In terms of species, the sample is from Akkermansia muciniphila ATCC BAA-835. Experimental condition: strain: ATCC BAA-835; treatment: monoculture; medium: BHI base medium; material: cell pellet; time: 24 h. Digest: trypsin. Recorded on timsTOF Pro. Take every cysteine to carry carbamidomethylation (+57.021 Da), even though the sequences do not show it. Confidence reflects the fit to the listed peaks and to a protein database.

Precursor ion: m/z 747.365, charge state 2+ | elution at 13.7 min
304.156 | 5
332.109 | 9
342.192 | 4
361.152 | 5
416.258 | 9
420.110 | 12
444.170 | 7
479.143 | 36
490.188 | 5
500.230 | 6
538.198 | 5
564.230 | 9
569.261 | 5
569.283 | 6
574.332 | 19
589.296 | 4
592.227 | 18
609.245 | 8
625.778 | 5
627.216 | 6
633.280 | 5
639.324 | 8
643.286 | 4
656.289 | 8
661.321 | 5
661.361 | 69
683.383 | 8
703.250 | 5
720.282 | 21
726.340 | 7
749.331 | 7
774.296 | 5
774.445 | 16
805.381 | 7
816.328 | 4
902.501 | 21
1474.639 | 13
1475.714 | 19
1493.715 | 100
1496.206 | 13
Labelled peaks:
- y_4+, 416.26
- y_6+ +GT, 574.33
- y_7+ +S, 661.36
- y_8+ +I, 774.45
- y_9+ +Q, 902.50
- y_12++ +DM(+15.99)I, 639.32
- b_3+ +SED, 332.11
- b_4+ +M(+15.99), 479.14
- b_5+ +I, 592.23
- b_6+ +Q, 720.28
- b_6-CH4SO+, 656.29
- b_6-NH3+, 703.25
- a_5+, 564.23
- prec+, 1493.72
Candidate: SEDM(+15.99)IQISGTVAAR, probability 99%
Calculated mass: 1492.7192 Da | Matched intensity: 66% | Backbone bonds with an ion: 8 of 13 | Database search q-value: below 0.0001 | Protein match: Aspartate--tRNA(Asp/Asn) ligase (aspS, B2UKU7) | Observed mass: 1492.715 Da